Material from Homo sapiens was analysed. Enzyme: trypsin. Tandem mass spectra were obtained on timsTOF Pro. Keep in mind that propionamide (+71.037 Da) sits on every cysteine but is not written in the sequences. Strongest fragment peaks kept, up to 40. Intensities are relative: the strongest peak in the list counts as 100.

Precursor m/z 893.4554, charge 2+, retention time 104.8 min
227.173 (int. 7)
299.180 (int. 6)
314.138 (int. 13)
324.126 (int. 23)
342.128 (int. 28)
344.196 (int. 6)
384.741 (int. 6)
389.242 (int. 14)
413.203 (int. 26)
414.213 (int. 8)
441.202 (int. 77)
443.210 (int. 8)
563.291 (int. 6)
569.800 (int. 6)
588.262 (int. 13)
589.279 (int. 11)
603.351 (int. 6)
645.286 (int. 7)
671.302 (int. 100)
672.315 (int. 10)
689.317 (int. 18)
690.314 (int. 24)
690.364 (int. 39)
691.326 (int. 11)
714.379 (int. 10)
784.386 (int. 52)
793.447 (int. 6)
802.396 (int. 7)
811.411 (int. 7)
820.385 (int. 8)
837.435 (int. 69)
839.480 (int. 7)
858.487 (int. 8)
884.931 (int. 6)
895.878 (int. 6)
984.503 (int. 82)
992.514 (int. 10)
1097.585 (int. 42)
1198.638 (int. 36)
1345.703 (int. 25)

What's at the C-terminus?
K, that is, lysine.

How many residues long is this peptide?
The peptide has 15 residues.

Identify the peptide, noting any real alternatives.
[Gln->pyro-Glu]-QTEVFTLFFSDVLEK
Reliability: very high

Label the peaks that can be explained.
* 314.138 = a3
* 342.128 = b3
* 389.242 = y3
* 413.203 = a4
* 441.202 = b4
* 588.262 = b5
* 671.302 = b6-H2O
* 689.317 = b6
* 690.364 = y6
* 714.379 = y12-NH3²⁺
* 784.386 = b7-H2O
* 802.396 = b7
* 837.435 = y7
* 884.931 = parent-NH3²⁺
* 984.503 = y8
* 1097.585 = y9
* 1198.638 = y10
* 1345.703 = y11